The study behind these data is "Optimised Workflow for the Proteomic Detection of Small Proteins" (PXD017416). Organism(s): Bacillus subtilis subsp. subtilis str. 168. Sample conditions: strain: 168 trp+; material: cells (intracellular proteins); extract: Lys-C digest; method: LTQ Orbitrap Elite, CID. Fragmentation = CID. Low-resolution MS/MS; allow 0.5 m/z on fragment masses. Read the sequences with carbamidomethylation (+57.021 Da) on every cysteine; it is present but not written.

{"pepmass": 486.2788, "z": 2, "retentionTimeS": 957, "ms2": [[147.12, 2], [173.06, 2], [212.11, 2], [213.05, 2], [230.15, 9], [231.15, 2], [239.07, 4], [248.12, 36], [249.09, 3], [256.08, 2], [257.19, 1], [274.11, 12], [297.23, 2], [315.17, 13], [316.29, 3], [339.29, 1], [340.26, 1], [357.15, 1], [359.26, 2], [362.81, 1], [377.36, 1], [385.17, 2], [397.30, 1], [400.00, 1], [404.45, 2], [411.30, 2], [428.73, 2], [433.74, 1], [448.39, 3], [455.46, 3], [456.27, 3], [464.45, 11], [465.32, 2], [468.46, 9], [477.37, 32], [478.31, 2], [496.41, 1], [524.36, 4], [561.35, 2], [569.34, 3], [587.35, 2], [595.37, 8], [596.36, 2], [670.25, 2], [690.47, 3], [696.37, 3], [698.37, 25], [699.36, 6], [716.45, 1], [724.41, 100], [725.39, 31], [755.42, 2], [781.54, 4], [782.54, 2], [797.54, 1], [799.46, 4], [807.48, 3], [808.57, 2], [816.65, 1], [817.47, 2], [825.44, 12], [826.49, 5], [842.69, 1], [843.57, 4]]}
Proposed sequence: unassigned
Neutral mass: 970.543 Da